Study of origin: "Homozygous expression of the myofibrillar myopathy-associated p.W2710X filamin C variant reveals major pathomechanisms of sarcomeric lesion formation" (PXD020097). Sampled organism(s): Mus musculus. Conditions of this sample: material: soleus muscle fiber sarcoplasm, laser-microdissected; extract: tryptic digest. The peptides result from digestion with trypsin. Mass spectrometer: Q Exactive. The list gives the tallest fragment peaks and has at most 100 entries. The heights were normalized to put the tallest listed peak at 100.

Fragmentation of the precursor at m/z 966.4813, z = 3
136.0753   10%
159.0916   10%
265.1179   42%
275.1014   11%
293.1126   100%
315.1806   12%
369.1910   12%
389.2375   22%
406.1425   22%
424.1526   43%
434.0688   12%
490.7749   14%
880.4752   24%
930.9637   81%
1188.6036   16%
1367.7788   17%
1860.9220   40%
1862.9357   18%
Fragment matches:
ion	m/z
y3	389.2375
y7	880.4752
y17	1860.9220
y17 2+	930.9637
b2	293.1126
b3	424.1526
b2-H2O	275.1014
b3-H2O	406.1425
a2	265.1179
int. WK	315.1806
immonium Y	136.0753
immonium W	159.0916
Candidate: EYMVISWKPPLDDGGSEITNYIIEK - 60%; none of these - 40%
Precursor neutral mass: 2896.422 Da